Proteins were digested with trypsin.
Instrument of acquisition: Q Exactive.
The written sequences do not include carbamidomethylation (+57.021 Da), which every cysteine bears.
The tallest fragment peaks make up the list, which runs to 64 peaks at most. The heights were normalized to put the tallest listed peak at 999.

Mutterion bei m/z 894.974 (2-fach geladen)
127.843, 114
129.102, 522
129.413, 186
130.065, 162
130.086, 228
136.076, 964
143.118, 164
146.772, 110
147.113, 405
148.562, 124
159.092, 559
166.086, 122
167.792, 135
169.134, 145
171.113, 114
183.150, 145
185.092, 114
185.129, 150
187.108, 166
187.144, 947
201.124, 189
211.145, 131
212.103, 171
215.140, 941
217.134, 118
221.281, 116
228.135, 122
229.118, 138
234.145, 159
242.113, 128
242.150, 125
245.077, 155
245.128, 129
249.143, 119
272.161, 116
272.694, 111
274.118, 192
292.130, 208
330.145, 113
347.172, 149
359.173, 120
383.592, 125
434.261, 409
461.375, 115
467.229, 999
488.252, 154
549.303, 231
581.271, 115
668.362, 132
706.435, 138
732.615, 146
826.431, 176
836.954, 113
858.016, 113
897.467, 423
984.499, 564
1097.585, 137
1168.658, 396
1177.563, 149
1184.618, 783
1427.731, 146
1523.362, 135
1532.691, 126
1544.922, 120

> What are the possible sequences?
TLFGSVSLSASAAYSLSK
Assignment confidence: 0.99

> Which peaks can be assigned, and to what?
147.113 [y1], 234.145 [y2], 434.261 [y4], 668.362 [y6], 826.431 [y8], 897.467 [y9], 984.499 [y10], 1097.585 [y11], 1184.618 [y12], 1427.731 [y15], 215.140 [b2], 129.102 [y1-18], 130.086 [y1-17], 488.252 [b5-18], 187.144 [a2], 187.108 [internal SV], 201.124 [internal SL], 272.161 [internal LSA], 274.118 [internal FGS-18], 292.130 [internal FGS], 136.076 [imm. Y]

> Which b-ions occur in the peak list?
b2.

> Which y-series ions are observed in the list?
y1, y2, y4, y6, y8, y9, y10, y11, y12 and y15.

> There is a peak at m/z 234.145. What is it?
The peak at m/z 234.145 belongs to y2, i.e. the last 2 residues (SK), charge 1+.

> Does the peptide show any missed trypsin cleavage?
It has none.